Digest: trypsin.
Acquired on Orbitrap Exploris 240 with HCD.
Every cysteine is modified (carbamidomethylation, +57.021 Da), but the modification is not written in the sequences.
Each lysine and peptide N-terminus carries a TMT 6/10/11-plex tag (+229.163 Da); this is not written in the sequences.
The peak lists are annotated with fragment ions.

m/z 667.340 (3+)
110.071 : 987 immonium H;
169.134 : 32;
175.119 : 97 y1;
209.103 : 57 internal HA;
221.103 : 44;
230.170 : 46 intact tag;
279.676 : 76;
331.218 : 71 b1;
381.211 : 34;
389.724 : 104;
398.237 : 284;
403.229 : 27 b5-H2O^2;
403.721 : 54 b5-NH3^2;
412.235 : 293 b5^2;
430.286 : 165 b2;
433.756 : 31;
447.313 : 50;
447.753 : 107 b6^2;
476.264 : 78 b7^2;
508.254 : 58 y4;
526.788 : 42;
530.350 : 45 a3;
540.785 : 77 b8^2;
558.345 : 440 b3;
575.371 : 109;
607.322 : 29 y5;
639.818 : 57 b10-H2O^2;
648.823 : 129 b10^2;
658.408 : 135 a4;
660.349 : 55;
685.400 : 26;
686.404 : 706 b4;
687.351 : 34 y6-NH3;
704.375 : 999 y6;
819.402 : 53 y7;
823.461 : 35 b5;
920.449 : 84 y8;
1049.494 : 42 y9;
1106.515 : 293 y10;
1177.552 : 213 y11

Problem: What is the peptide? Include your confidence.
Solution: TVQQHAGETDPVTTMR
Estimated probability: 0.99

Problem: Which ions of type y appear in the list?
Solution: y1, y4, y5, y6, y7, y8, y9, y10 and y11.